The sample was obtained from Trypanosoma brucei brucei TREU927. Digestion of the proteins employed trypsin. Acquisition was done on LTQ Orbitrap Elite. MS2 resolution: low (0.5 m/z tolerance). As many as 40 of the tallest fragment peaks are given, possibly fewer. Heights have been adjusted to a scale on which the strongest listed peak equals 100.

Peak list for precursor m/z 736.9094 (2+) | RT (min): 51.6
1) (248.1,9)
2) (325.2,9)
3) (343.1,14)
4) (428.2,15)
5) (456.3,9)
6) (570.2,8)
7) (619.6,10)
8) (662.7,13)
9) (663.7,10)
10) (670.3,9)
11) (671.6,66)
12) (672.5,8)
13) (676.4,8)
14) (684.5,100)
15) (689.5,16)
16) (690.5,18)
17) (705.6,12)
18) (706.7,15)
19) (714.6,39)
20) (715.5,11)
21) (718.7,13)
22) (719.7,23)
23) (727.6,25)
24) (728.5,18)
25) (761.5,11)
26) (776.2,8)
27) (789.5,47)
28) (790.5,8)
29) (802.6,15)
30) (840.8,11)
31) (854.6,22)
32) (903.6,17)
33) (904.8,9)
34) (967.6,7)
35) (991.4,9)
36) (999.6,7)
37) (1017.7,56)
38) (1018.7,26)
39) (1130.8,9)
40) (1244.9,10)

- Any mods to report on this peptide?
  None.

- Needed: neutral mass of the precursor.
  1471.804 Da, which is the difference m/z − 1.00728 multiplied by 2.

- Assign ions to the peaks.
  y2+ (248.1) | b3-H2O+ (325.2) | b3+ (343.1) | a4+ (428.2) | b4+ (456.3) | b5+ (570.2) | y12++ (671.6) | y6+ (689.5) | y7+ (802.6) | y8+ (903.6) | y8+ isotope (904.8) | b9+ (999.6) | y9+ (1017.7) | y9+ isotope (1018.7) | y10+ (1130.8) | y11+ (1244.9)

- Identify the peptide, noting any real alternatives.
  - MPNINTINTLITK | almost certain

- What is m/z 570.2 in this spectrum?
  Ion b5+ is the peak at m/z 570.2: the first 5 residues (MPNIN), charge 1+.

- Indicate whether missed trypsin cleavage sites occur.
  No missed sites.

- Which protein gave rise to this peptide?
  Uncharacterized protein (Tb03.25B21.124, Q57XJ6), residues 40 to 52.

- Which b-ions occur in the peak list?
  b3, b4, b5 and b9.